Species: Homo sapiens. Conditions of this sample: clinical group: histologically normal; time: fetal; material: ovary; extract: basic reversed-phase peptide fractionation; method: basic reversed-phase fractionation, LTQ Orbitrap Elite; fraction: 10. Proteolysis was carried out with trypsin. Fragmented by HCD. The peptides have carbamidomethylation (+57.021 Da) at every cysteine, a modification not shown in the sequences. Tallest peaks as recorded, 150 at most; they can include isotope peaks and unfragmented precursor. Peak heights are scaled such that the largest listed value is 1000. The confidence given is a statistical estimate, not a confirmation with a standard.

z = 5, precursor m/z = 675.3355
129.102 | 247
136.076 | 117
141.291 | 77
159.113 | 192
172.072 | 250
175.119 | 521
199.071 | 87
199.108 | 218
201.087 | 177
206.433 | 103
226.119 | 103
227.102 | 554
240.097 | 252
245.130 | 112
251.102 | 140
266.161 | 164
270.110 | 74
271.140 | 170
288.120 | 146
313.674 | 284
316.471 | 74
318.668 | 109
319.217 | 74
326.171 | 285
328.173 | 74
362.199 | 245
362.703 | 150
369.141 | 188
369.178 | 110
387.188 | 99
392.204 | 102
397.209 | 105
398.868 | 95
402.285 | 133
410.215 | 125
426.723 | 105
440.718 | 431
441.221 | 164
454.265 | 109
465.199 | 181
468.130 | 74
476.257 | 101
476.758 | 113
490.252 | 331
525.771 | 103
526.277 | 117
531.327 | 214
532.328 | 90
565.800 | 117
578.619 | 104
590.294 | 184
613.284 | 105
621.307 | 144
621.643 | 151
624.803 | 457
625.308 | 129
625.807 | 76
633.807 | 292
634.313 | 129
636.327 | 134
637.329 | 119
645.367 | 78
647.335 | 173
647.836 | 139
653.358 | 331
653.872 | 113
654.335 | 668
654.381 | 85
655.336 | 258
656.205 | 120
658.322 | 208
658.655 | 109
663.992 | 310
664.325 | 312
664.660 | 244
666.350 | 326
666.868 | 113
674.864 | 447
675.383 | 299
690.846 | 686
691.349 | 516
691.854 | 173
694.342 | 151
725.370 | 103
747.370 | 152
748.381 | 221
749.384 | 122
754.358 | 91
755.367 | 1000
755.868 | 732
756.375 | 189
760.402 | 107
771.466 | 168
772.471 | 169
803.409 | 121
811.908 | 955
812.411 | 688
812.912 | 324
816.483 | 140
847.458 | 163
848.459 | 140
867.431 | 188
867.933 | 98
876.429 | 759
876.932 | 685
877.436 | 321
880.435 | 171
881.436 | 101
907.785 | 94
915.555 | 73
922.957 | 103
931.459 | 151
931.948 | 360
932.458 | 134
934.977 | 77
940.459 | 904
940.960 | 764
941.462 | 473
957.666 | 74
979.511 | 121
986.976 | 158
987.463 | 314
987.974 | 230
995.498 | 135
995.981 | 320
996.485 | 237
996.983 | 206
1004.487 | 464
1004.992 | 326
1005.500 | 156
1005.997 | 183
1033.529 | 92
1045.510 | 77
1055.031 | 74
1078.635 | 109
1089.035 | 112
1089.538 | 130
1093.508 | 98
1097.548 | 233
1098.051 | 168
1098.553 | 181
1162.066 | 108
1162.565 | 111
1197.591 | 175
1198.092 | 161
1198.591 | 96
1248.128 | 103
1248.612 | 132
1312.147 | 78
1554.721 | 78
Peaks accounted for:
136.076: imm. Y
175.119: y1
199.108: int PE-CO
201.087: int AE
227.102: int PE
245.130: b5-H2O++
251.102: int SY
266.161: b2
270.110: int AES-H2O
288.120: int AES
318.668: b6-H2O++
326.171: int PEV
387.188: int VAES
392.204: b4-H2O
397.209: int PEVA
402.285: y3
410.215: b4
440.718: b8++
441.221: b8++ 13C
490.252: b9++
525.771: b10++
526.277: b10++ 13C
531.327: y4
532.328: y4 13C
565.800: y9++
590.294: b11++
613.284: int PEVAES
624.803: b12-H2O++
625.308: b12-H2O++ 13C
625.807: b12-H2O++ 13C2
633.807: b12++
634.313: b12++ 13C
636.327: b6-H2O
647.335: y10++
647.836: y10++ 13C
654.335: b6
655.336: b6 13C
690.846: y11++
691.349: y11++ 13C
691.854: y11++ 13C2
747.370: b14++
755.367: y12++
755.868: y12++ 13C
756.375: y12++ 13C2
803.409: y13-NH3++
811.908: y13++
812.411: y13++ 13C
812.912: y13++ 13C2
867.431: y14-H2O++
867.933: y14-H2O++ 13C
876.429: y14++
876.932: y14++ 13C
877.436: y14++ 13C2
880.435: b8
881.436: b8 13C
931.459: y15-H2O++
931.948: y15-NH3++
932.458: y15-NH3++ 13C
940.459: y15++
940.960: y15++ 13C
941.462: y15++ 13C2
979.511: b9
995.498: y16-H2O++
995.981: y16-NH3++
996.485: y16-NH3++ 13C
996.983: y16-NH3++ 13C2
1004.487: y16++
1004.992: y16++ 13C
1005.500: y16++ 13C2
1005.997: y16++ 13C3
1033.529: b10-NH3
1045.510: y17-NH3++
1089.035: y18-NH3++
1089.538: y18-NH3++ 13C
1097.548: y18++
1098.051: y18++ 13C
1098.553: y18++ 13C2
1162.066: y19++
1162.565: y19++ 13C
1197.591: y20++
1198.092: y20++ 13C
1198.591: y20++ 13C2
1248.612: b12-H2O
Peptide call: HKGSPFPEVAESVQQELESYRAQEDEVKR (confidence 99%)
Chemical formula: C145H226N42O51
Monoisotopic mass: 3371.6382 Da
From protein: Sec1 family domain-containing protein 1 (SCFD1, Q8WVM8)
Species: Homo sapiens
Order taken from the database: H1-K2, G3-S4, P5-F6, P7-E8, R21-D25, V27-K28